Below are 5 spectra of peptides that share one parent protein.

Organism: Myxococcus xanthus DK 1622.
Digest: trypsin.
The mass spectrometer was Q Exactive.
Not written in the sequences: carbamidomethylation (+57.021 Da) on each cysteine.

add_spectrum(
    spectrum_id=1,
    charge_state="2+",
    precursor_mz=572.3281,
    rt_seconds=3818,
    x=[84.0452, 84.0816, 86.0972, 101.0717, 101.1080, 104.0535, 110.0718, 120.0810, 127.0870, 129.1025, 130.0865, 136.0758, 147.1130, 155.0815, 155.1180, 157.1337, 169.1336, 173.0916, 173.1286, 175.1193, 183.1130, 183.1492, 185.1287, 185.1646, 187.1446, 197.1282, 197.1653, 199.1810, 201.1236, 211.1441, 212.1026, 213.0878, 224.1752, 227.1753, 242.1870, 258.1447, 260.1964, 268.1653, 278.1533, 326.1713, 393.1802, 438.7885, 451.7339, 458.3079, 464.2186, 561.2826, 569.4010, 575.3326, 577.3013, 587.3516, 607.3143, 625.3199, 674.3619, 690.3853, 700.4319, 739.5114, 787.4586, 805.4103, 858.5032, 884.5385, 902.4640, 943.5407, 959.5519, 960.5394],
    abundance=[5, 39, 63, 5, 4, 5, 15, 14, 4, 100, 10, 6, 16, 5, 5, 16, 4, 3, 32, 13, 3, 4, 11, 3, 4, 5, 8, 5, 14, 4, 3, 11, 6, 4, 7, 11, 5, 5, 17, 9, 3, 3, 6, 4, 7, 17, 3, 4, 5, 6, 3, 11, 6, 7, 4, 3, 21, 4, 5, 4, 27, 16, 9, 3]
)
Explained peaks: imm. K-NH3 at 84.0816 | imm. L/I at 86.0972 | a1 at 101.1080 | imm. M at 104.0535 | y1-H2O at 129.1025 | y1-NH3 at 130.0865 | y1 at 147.1130 | b2-H2O at 224.1752 | b2 at 242.1870 | y2 at 278.1533 | LPD internal at 326.1713 | y3 at 393.1802 | y8++ at 451.7339 | y4 at 464.2186 | y5 at 577.3013 | PDILAD internal at 625.3199 | y6 at 690.3853 | y7 at 805.4103 | y8 at 902.4640
First choice: KLPDILADMK (0.99)

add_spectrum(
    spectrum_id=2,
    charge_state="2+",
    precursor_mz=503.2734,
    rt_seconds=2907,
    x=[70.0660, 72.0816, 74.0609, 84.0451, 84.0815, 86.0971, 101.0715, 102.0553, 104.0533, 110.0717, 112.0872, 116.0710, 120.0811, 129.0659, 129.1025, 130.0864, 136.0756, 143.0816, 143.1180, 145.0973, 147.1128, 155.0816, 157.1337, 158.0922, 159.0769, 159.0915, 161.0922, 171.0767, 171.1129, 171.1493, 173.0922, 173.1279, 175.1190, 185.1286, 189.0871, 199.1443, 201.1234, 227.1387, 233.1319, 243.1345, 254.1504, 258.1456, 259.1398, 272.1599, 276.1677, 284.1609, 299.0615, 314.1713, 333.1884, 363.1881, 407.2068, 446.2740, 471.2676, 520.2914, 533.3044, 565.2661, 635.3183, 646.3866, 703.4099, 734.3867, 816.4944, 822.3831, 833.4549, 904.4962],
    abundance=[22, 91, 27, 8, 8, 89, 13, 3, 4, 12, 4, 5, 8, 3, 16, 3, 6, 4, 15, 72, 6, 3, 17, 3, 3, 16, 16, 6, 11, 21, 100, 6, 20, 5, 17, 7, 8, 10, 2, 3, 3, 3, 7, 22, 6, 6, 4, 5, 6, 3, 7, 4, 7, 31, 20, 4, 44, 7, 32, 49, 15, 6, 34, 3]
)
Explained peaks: imm. V at 72.0816 | a1 at 74.0609 | imm. L/I at 86.0971 | imm. M at 104.0533 | imm. R-NH3 at 112.0872 | AV-CO internal at 143.1180 | a2 at 145.0973 | b2-H2O at 155.0816 | y1-NH3 at 158.0922 | AV internal at 171.1129 | VV-CO internal at 171.1493 | b2 at 173.0922 | y1 at 175.1190 | VV internal at 199.1443 | b3-H2O at 254.1504 | y2-NH3 at 259.1398 | b3 at 272.1599 | y2 at 276.1677 | VVD internal at 314.1713 | y3 at 407.2068 | y4 at 520.2914 | y5 at 635.3183 | y6 at 734.3867 | y7 at 833.4549 | y8 at 904.4962
First choice: TAVVDLMTR (0.99)

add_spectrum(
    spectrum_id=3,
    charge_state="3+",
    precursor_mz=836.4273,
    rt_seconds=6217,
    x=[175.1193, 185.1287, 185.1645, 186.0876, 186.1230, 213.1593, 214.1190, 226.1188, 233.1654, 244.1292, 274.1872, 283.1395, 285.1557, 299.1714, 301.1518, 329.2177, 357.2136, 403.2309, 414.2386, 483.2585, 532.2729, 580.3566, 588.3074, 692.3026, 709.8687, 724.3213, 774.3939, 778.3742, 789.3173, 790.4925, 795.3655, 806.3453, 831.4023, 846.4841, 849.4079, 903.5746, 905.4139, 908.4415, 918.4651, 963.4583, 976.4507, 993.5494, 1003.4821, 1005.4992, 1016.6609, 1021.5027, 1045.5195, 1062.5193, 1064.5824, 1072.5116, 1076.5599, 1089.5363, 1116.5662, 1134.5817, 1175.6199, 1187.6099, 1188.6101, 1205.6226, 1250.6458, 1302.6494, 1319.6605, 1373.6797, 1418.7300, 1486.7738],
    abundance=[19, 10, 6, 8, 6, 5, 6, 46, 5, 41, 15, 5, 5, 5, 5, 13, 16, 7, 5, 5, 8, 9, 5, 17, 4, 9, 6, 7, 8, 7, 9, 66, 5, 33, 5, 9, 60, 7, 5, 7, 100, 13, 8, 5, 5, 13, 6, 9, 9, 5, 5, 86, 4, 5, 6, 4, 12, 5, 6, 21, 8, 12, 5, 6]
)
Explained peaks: y1 at 175.1193 | AL internal at 185.1287 | VI-CO internal at 185.1645 | AN internal at 186.0876 | NV-CO internal at 186.1230 | VI internal at 213.1593 | NV internal at 214.1190 | b3-H2O at 226.1188 | b3 at 244.1292 | y2 at 274.1872 | ANV internal at 285.1557 | LAN internal at 299.1714 | a4 at 329.2177 | b4 at 357.2136 | y3 at 403.2309 | b5 at 414.2386 | b6-H2O at 483.2585 | y4 at 532.2729 | y5 at 692.3026 | y6-NH3 at 789.3173 | y6 at 806.3453 | b10-H2O at 831.4023 | b10 at 849.4079 | y7 at 905.4139 | y8 at 976.4507 | b12-H2O at 1003.4821 | b12 at 1021.5027 | y9-NH3 at 1072.5116 | y9 at 1089.5363 | b13-H2O at 1116.5662 | b13 at 1134.5817 | b14-H2O at 1187.6099 | y10 at 1188.6101 | b14 at 1205.6226 | y11 at 1302.6494 | b15 at 1319.6605 | y12 at 1373.6797 | b16 at 1418.7300 | y13 at 1486.7738
First choice: GSVIGSGSFGTALANVLAVNCEEVR (0.99)

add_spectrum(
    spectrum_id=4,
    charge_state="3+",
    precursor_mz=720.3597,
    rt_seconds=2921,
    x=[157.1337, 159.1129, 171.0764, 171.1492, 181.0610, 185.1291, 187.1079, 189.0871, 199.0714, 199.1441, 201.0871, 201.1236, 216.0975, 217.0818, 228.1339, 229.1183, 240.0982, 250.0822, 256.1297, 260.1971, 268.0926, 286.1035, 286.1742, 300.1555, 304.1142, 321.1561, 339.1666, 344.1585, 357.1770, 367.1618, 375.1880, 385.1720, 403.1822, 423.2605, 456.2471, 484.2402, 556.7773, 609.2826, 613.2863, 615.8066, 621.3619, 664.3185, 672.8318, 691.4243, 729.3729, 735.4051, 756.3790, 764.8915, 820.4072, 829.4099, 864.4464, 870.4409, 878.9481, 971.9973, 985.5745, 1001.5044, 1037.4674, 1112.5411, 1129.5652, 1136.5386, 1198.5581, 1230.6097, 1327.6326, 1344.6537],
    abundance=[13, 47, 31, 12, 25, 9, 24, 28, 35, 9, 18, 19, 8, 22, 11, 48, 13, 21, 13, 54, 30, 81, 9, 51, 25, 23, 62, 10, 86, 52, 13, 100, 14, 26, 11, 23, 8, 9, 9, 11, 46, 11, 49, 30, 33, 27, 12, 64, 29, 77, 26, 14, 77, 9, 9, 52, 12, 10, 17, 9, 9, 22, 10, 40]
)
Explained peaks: AI-CO internal at 157.1337 | SV-CO internal at 159.1129 | VV-CO internal at 171.1492 | AI internal at 185.1291 | SV internal at 187.1079 | a2 at 189.0871 | b2-H2O at 199.0714 | VV internal at 199.1441 | EA internal at 201.0871 | VE-CO internal at 201.1236 | NT internal at 216.0975 | b2 at 217.0818 | IN internal at 228.1339 | VE internal at 229.1183 | y2 at 260.1971 | b3-H2O at 286.1035 | SVV internal at 286.1742 | VEA internal at 300.1555 | b3 at 304.1142 | NTQ internal at 344.1585 | a4 at 375.1880 | b4-H2O at 385.1720 | b4 at 403.1822 | y3 at 423.2605 | b5-H2O at 484.2402 | y9-NH3++ at 556.7773 | b6-H2O at 613.2863 | y10++ at 615.8066 | y5 at 621.3619 | y11-NH3++ at 664.3185 | y11++ at 672.8318 | y12++ at 729.3729 | y6 at 735.4051 | y13-NH3++ at 756.3790 | y13++ at 764.8915 | y14-H2O++ at 820.4072 | y14++ at 829.4099 | y7 at 864.4464 | y15-NH3++ at 870.4409 | y15++ at 878.9481 | y17++ at 971.9973 | y8 at 1001.5044 | y9-NH3 at 1112.5411 | y9 at 1129.5652 | y10 at 1230.6097 | y11-NH3 at 1327.6326 | y11 at 1344.6537
First choice: ESSVVEAINTQHENPTYLK (0.99)

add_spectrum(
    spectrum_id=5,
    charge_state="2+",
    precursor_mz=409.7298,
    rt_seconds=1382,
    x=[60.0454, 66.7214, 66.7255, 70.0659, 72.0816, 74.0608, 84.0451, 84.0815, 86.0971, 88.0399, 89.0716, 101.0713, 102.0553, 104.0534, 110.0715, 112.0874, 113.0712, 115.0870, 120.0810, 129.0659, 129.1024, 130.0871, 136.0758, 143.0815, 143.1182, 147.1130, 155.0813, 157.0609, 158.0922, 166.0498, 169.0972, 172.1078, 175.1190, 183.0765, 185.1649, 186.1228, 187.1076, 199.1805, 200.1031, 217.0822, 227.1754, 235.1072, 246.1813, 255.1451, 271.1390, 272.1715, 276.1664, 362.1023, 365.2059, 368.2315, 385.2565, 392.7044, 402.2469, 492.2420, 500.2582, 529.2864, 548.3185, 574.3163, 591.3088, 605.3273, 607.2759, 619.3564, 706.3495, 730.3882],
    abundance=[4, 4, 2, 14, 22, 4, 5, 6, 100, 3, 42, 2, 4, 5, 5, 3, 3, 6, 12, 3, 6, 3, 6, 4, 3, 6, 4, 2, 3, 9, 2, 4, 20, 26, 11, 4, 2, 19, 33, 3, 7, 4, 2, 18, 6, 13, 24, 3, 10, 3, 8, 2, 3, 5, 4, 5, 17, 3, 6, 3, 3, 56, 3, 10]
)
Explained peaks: imm. P at 70.0659 | imm. Q-NH3 at 84.0451 | imm. L/I at 86.0971 | imm. Q at 101.0713 | imm. R-NH3 at 112.0874 | imm. Y at 136.0758 | y1-NH3 at 158.0922 | a2 at 172.1078 | y1 at 175.1190 | b2-NH3 at 183.0765 | b2 at 200.1031 | AY internal at 235.1072 | y2-NH3 at 255.1451 | b3 at 271.1390 | y2 at 272.1715 | y3-NH3 at 368.2315 | y3 at 385.2565 | y4 at 548.3185 | y5 at 619.3564 | y6-NH3 at 730.3882
First choice: AQAYLPR (0.99)

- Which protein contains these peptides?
  Glycerol-3-phosphate dehydrogenase [NAD(P)+] (gpsA, Q1DCL2).

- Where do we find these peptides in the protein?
  GSVIGSGSFGTALANVLAVNCEEVR (3-27), ESSVVEAINTQHENPTYLK (32-50), AQAYLPR (90-96), KLPDILADMK (268-277), TAVVDLMTR (318-326).

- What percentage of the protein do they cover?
  The peptides include 70 of the 335 residues of the protein (21%).